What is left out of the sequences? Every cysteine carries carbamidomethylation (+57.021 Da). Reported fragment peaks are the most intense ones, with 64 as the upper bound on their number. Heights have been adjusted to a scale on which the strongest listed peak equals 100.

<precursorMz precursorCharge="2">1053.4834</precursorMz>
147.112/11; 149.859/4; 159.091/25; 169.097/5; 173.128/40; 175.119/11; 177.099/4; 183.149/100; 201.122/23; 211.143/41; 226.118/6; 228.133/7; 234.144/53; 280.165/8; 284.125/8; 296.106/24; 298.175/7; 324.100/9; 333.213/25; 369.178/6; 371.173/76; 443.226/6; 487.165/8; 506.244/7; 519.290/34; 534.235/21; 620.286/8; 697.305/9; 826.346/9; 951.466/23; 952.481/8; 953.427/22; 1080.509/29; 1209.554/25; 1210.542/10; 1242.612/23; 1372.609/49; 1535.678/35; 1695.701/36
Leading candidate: TVPICYYEEGNNFWVSK
ID confidence: 99%
Calculated mass: 2104.9564 Da
Mass error: -2.0 ppm
Share of listed intensity explained: 86%
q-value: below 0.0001
Protein match: Arp2/3 complex 41 kDa subunit (PANT1444_LOCUS10809, A0A7S0EMR3)
Residues: 142-158
Precursor neutral mass: 2104.952 Da
Residues whose order the peaks leave open: T1-V2, G10-F13
Peak annotations: y1 147.112 | Imm-W 159.091 | a2 173.128 | int PI-CO 183.149 | b2 201.122 | int PI 211.143 | y2 234.144 | b3-H2O 280.165 | int CY-CO 296.106 | b3 298.175 | int CY 324.100 | y3 333.213 | int PIC 371.173 | int CYY 487.165 | y4 519.290 | int PICY 534.235 | int PICYYE 826.346 | y8 951.466 | y15 2+ 953.427 | y9 1080.509 | y10 1209.554 | y11 1372.609 | y12 1535.678 | y13 1695.701

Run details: Organism(s): Phaeocystis antarctica. The study examines how the Antarctic haptophyte Phaeocystis antarctica responds to a matrix of iron and vitamin B12 conditions, testing whether it requires B12. Cultures were analysed by label-free shotgun proteomics with proteogenomics, which detected a B12-independent methionine synthase fusion protein (MetE-fusion). The peptides result from digestion with trypsin. MS used: Q Exactive.